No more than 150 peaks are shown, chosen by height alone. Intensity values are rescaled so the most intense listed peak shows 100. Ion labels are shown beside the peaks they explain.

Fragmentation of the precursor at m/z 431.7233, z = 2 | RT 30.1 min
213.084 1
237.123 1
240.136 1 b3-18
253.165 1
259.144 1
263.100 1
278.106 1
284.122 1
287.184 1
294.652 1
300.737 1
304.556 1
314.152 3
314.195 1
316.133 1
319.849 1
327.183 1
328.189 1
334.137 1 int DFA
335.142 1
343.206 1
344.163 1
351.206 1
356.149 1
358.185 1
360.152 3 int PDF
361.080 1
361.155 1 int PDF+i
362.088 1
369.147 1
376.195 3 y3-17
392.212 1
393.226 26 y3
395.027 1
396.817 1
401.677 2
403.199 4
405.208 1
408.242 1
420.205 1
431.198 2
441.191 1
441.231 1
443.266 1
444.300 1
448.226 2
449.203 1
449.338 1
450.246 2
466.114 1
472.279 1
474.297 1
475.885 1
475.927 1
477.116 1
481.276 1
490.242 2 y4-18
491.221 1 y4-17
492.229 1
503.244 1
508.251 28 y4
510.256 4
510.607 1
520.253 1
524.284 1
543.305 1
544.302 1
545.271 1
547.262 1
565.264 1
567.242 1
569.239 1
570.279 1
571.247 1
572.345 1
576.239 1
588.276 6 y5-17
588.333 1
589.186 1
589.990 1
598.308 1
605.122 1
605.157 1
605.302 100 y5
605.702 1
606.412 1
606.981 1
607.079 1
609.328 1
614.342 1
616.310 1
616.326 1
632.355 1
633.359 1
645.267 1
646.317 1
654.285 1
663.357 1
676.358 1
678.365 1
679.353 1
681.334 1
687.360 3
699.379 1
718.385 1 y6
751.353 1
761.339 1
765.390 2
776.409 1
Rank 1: SGIPDFAR (90%)
Molecular formula: C38H59N11O12
Protein: Phenylalanine-4-hydroxylase (phhA, Q9A7V7)
Residues: 66-73
Organism: Caulobacter vibrioides
Measured neutral mass: 861.432 Da
Residues whose order the peaks leave open: S1-G2, F6-R8

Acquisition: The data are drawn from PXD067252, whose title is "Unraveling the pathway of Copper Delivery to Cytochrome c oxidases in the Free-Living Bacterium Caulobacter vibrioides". The sample comes from Caulobacter vibrioides NA1000. The sample was digested using trypsin. Acquired on timsTOF Pro.